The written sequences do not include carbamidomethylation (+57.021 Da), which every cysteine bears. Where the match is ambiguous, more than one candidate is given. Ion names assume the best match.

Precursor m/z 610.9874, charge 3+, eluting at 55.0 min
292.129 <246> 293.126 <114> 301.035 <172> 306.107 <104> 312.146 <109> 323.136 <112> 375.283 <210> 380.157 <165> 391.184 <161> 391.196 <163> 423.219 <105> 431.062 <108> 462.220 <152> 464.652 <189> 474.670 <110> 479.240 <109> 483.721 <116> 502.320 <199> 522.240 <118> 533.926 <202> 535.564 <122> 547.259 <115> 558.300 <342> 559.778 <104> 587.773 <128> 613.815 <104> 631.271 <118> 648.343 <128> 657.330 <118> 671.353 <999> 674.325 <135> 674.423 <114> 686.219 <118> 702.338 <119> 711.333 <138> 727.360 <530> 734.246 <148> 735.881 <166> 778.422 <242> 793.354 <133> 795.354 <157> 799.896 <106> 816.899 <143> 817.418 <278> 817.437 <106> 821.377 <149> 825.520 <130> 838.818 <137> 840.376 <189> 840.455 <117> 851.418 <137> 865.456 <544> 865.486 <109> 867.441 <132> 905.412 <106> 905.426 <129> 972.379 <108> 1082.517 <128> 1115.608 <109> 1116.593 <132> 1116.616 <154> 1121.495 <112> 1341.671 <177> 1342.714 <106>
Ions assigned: 502.320 y4; 778.422 y6 +FE; 865.456 y7 +S; 1115.608 y9 +HI; 558.300 y9^2; 1341.671 y11 +PE; 671.353 y11^2; 816.899 y13^2 +YQ; 613.815 y10-H2O^2; 391.196 int(VYQ)
Candidate sequences:
* VVYQPEHISFEELLK: probable, 90%
Calculated mass: 1829.9564 Da
Precursor mass error: -8.7 ppm
Backbone bonds with an ion: 6 of 14
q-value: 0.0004
Observed mass: 1829.940 Da
Residues whose order the peaks leave open: Y3-Q4, P5-E6, H7-I8, F10-E11, E12-K15

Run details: Sample conditions: organism: Macaca fascicularis; material: sperm. Digestion enzyme: trypsin. Note that the instrument was timsTOF Pro.